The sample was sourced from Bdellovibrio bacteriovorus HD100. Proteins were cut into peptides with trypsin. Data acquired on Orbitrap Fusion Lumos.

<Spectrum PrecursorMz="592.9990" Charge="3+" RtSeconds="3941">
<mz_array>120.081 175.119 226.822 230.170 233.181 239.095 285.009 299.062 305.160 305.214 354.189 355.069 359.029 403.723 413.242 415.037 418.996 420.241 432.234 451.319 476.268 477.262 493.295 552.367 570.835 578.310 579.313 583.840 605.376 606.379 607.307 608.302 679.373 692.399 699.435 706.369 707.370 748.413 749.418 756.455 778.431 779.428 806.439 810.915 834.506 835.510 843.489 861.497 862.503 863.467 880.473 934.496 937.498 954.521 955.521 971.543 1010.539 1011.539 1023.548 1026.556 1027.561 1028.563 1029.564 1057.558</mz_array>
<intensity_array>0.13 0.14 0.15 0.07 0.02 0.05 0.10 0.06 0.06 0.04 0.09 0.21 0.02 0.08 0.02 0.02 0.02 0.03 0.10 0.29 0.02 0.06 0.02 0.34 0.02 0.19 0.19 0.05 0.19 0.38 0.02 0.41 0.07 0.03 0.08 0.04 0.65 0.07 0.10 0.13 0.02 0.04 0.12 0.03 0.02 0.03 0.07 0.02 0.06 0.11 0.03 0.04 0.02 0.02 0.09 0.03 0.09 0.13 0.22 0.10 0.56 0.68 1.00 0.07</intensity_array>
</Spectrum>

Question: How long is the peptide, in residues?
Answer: Residues: 12.

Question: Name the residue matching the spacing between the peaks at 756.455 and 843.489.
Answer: That is a gap of 87.034, so it matches serine (S) (residue mass 87.032).

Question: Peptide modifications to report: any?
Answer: Modified: yes (a TMTpro tag on the N-terminus and a TMTpro tag on K12).

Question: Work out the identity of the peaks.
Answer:
707.370 b4
608.302 b3
552.367 y2
451.319 y1
756.455 y4
120.081 imm. F
806.439 b5
863.467 b6
699.435 y3
679.373 y11^2
843.489 y5
477.262 b2
305.214 cleaved tag
934.496 b7
971.543 y7
420.241 b1
413.242 y5-H2O^2
954.521 y7-NH3

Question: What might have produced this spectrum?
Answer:
1. (tmtpro)-DGMVVGASGFTK(tmtpro) (prob. 99%)
Likely interfering peptide: (tmtpro)-TGDIGLFR, 2+, precursor 591.84. Ions: y1 175.119, b3 578.310, y5 605.376, b5 748.413, b6 861.497